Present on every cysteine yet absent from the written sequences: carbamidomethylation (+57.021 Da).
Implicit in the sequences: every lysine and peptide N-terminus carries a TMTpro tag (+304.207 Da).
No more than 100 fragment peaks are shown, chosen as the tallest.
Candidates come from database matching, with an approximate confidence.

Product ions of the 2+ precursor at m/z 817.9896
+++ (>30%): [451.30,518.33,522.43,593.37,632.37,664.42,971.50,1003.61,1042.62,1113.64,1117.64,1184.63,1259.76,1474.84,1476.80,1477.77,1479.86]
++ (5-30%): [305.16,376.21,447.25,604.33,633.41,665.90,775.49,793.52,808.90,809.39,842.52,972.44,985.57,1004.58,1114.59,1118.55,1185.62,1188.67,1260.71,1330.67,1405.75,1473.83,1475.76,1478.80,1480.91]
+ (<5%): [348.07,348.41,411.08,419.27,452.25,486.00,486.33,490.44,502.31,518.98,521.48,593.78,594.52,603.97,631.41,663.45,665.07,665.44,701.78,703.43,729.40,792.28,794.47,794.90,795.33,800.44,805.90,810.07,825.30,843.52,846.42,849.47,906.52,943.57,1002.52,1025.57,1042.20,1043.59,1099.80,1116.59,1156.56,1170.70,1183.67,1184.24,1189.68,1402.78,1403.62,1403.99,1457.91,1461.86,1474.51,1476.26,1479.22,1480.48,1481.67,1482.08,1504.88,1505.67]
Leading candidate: AAANPLEAAAK (prob. 99%)
Calculated monoisotopic mass: 1633.9649 Da | Mass error: -0.1 ppm | Backbone bonds with an ion: 10 of 10 | From protein: Succinate--CoA ligase [ADP-forming] subunit beta (sucC, A0A291QEH8) | Residues: 229-239 | Protein's organism: Streptomyces formicae | Neutral mass: 1633.965 Da | Order not fixed by the main ion series: none
Explained peaks: 451.30 y1, 522.43 y2, 593.37 y3, 664.42 y4, 793.52 y5, 906.52 y6, 1003.61 y7, 502.31 y7++, 1117.64 y8, 1188.67 y9, 1259.76 y10, 376.21 b1, 447.25 b2, 518.33 b3, 632.37 b4, 729.40 b5, 842.52 b6, 971.50 b7, 1042.62 b8, 1113.64 b9, 1184.63 b10, 775.49 y5-H2O, 985.57 y7-H2O, 604.33 a4, 943.57 a7, 808.90 prec-H2O++, 452.25 y1 M+1, 633.41 b4 M+1, 794.47 y5 M+1, 843.52 b6 M+1, 972.44 b7 M+1, 1004.58 y7 M+1, 1043.59 b8 M+1, 1114.59 b9 M+1, 1118.55 y8 M+1, 1185.62 b10 M+1, 1189.68 y9 M+1, 1260.71 y10 M+1

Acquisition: Taxonomy: Streptomyces formicae. The enzyme used for digestion was trypsin. Instrument: Orbitrap Eclipse; fragmentation: CID. Fragment masses are of low resolution, good to about 0.5 m/z.